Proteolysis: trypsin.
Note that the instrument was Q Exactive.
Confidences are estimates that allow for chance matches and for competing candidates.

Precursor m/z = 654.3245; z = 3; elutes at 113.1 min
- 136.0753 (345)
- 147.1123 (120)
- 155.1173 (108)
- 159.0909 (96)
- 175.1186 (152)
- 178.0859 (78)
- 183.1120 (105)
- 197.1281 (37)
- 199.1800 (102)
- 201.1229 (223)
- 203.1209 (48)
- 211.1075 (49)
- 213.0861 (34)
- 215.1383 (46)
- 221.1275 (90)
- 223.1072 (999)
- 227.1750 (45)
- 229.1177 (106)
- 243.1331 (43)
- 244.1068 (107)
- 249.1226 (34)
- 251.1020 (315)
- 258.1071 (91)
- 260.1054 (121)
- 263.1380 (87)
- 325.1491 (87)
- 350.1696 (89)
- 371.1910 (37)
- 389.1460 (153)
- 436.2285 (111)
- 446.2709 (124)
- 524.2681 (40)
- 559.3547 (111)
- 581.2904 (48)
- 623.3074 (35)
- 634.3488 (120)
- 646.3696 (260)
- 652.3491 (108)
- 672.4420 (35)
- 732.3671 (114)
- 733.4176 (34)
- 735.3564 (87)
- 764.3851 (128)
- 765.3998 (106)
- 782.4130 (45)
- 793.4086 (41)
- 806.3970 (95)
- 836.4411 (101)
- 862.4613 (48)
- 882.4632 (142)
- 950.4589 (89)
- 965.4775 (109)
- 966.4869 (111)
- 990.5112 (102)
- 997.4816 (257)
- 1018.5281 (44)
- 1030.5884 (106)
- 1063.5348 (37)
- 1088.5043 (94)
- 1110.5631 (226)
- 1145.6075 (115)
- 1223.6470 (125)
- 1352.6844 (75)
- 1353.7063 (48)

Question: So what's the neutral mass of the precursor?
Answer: 1959.952 Da, where the mass equals 3 times (m/z − 1.00728).

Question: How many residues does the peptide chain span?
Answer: Length: 16 residues.

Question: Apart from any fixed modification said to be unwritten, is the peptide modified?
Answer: No, none.

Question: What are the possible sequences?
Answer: SYVMQELLDTEKDYVK
Reliability: almost certain

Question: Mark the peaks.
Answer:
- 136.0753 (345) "Imm-Y"
- 147.1123 (120) "y(1)"
- 155.1173 (108) "unassigned"
- 159.0909 (96) "unassigned"
- 175.1186 (152) "unassigned"
- 178.0859 (78) "unassigned"
- 183.1120 (105) "unassigned"
- 197.1281 (37) "unassigned"
- 199.1800 (102) "internal-LL-CO"
- 201.1229 (223) "internal-LD-CO"
- 203.1209 (48) "unassigned"
- 211.1075 (49) "unassigned"
- 213.0861 (34) "unassigned"
- 215.1383 (46) "internal-EL-CO"
- 221.1275 (90) "unassigned"
- 223.1072 (999) "a(2)"
- 227.1750 (45) "internal-LL"
- 229.1177 (106) "internal-LD"
- 243.1331 (43) "internal-EL"
- 244.1068 (107) "unassigned"
- 249.1226 (34) "unassigned"
- 251.1020 (315) "b(2)"
- 258.1071 (91) "internal-QE"
- 260.1054 (121) "internal-MQ"
- 263.1380 (87) "internal-YV"
- 325.1491 (87) "unassigned"
- 350.1696 (89) "b(3)"
- 371.1910 (37) "internal-QEL"
- 389.1460 (153) "internal-MQE"
- 436.2285 (111) "unassigned"
- 446.2709 (124) "unassigned"
- 524.2681 (40) "y(4)"
- 559.3547 (111) "unassigned"
- 581.2904 (48) "unassigned"
- 623.3074 (35) "unassigned"
- 634.3488 (120) "y(5)-H2O"
- 646.3696 (260) "unassigned"
- 652.3491 (108) "unassigned"
- 672.4420 (35) "unassigned"
- 732.3671 (114) "y(12)-NH3²⁺"
- 733.4176 (34) "unassigned"
- 735.3564 (87) "unassigned"
- 764.3851 (128) "y(6)-NH3"
- 765.3998 (106) "unassigned"
- 782.4130 (45) "unassigned"
- 793.4086 (41) "unassigned"
- 806.3970 (95) "y(13)²⁺"
- 836.4411 (101) "unassigned"
- 862.4613 (48) "unassigned"
- 882.4632 (142) "unassigned"
- 950.4589 (89) "unassigned"
- 965.4775 (109) "unassigned"
- 966.4869 (111) "unassigned"
- 990.5112 (102) "unassigned"
- 997.4816 (257) "y(8)"
- 1018.5281 (44) "unassigned"
- 1030.5884 (106) "unassigned"
- 1063.5348 (37) "unassigned"
- 1088.5043 (94) "unassigned"
- 1110.5631 (226) "y(9)"
- 1145.6075 (115) "unassigned"
- 1223.6470 (125) "y(10)"
- 1352.6844 (75) "y(11)"
- 1353.7063 (48) "unassigned"